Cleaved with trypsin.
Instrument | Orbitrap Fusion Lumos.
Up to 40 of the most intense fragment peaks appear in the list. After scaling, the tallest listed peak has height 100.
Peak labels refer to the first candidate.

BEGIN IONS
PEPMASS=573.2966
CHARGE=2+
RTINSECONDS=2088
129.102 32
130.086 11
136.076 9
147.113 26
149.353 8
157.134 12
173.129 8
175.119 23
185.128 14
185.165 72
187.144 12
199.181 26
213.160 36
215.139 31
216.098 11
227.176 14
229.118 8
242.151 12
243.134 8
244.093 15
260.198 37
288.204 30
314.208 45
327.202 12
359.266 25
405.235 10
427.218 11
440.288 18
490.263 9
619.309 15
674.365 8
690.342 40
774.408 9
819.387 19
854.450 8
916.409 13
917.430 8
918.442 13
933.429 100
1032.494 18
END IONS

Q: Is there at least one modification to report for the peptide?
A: No modification to report.

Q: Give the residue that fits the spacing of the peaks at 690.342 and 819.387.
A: The gap equals 129.045 and corresponds to glutamate (E), which has a residue mass of 129.043.

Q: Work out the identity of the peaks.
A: y(1) 175.12; a(2) 185.17; b(2) 213.16; internal NE-CO 216.10; internal DL 229.12; internal NE 244.09; y(2) 288.20; b(3) 327.20; y(4) 490.26; y(5) 619.31; y(6) 690.34; y(7) 819.39; y(8)-NH3 916.41; y(8) 933.43; y(9) 1032.49

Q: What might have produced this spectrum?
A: IVNEAESDLR (confidence 0.99)